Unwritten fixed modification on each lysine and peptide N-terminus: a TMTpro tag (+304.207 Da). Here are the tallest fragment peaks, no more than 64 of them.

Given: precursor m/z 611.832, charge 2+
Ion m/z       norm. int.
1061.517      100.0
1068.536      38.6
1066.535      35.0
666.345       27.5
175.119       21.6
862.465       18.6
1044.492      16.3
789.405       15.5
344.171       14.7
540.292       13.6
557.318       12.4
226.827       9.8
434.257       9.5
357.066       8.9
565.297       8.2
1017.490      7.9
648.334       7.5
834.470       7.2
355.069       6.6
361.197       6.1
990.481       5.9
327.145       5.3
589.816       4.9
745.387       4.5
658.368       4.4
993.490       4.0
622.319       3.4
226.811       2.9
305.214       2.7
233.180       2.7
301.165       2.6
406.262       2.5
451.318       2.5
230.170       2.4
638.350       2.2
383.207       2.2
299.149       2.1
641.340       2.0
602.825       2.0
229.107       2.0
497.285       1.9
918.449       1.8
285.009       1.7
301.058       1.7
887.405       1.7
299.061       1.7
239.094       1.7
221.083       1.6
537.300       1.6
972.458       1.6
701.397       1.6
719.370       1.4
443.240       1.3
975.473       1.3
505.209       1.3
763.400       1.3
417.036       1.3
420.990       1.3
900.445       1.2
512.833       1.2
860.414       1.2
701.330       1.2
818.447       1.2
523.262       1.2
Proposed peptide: EMTPVWR [firm]
Mods: only the fixed ones
Calculated monoisotopic mass: 1221.6501 Da
Matched intensity: 39%
Backbone bonds with an ion: 6 of 6
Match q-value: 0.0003
Protein's organism: Bdellovibrio bacteriovorus
Measured neutral mass: 1221.649 Da
Residues the ladder does not order: none
Peak identities:
* 175.119 = y(1)
* 305.214 = intact tag
* 344.171 = y(2)-NH3
* 361.197 = y(2)
* 383.207 = PVW internal
* 406.262 = a(1)
* 434.257 = b(1)
* 443.240 = y(3)-NH3
* 537.300 = a(2)
* 540.292 = y(4)-NH3
* 557.318 = y(4)
* 565.297 = b(2)
* 602.825 = precursor-H2O²⁺
* 638.350 = a(3)
* 641.340 = y(5)-NH3
* 648.334 = b(3)-H2O
* 658.368 = y(5)
* 666.345 = b(3)
* 745.387 = b(4)-H2O
* 763.400 = b(4)
* 789.405 = y(6)
* 834.470 = a(5)
* 862.465 = b(5)

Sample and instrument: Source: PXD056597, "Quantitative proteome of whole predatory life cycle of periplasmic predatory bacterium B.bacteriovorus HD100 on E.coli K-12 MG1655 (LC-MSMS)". The sample originates from Bdellovibrio bacteriovorus HD100. Sample details: strain: HD100 and K-12 MG1655; material: cell pellet; genotype: wild type; medium: Ca/HEPES buffer. Protein cleavage by trypsin. The spectra were recorded on Orbitrap Fusion Lumos.